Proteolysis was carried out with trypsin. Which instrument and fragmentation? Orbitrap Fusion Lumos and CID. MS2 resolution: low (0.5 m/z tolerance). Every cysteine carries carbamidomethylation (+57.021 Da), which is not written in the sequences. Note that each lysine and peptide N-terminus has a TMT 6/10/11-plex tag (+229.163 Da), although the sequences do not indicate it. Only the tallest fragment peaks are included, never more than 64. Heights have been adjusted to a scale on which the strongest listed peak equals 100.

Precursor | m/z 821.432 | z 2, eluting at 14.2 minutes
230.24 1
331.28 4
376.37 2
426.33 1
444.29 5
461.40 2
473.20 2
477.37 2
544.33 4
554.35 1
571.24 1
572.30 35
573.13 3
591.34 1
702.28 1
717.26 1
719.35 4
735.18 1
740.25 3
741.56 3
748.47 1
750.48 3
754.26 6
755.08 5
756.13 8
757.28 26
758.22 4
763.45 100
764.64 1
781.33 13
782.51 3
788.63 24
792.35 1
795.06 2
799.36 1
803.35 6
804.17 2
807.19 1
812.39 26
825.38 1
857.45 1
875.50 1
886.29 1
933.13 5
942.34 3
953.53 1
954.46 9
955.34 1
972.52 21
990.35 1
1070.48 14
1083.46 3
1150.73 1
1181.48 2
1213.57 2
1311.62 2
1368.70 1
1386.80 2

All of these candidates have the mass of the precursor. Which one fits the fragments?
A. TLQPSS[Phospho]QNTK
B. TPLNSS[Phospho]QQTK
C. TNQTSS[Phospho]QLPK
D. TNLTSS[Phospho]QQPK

The answer is TLQPSS[Phospho]QNTK, option A. Matches among the b and y ions: 11 for A, 4 for B, 5 for C and 4 for D.

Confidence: 90%
Matched peaks:
b1	331.28
y1	376.37
b2	444.29
y2	477.37
a3	544.33
b3	572.30
b3 isotope	573.13
y3	591.34
y4	719.35
p-H2O++	812.39
b6-H3PO4	825.38
y6-H3PO4	875.50
b7-H3PO4	953.53
y7-H3PO4	972.52
y7	1070.48
y9-H3PO4	1213.57